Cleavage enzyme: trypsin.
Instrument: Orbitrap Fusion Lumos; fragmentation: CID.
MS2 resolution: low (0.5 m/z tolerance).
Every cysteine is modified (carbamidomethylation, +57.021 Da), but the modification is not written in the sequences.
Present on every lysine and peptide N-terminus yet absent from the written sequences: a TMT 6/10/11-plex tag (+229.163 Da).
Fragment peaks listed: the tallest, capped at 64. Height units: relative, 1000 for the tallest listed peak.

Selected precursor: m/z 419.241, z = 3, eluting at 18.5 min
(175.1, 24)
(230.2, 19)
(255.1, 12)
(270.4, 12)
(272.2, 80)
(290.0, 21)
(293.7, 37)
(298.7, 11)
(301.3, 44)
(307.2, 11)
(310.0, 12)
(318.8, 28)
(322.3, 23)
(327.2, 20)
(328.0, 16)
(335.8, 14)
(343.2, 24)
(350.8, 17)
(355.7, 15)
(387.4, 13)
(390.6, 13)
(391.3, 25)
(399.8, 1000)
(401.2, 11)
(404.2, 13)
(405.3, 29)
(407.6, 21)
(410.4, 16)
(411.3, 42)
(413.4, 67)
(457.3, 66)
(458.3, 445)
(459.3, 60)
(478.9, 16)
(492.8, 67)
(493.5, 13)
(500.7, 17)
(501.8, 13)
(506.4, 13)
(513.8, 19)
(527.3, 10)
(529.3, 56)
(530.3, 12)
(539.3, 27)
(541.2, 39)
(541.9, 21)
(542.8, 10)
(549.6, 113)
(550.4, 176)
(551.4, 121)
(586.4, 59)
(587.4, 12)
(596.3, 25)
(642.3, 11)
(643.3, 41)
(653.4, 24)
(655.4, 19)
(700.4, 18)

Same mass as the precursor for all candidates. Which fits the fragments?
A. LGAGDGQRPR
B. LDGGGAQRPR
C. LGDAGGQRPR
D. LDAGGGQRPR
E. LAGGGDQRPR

(D)
The b and y ions that match come to 10 for A, 9 for B, 12 for C, 14 for D and 8 for E.

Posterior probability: 99%
Identified fragments: 175.1 is y1 | 272.2 is y2 | 399.8 is y8 2+ | 457.3 is y9 2+ | 343.2 is b1 | 458.3 is b2 | 529.3 is b3 | 586.4 is b4 | 643.3 is b5 | 322.3 is b5 2+ | 492.8 is b8 2+ | 541.2 is b9 2+ | 539.3 is y4-NH3 | 596.3 is y5-NH3 | 459.3 is b2 isotope | 530.3 is b3 isotope | 587.4 is b4 isotope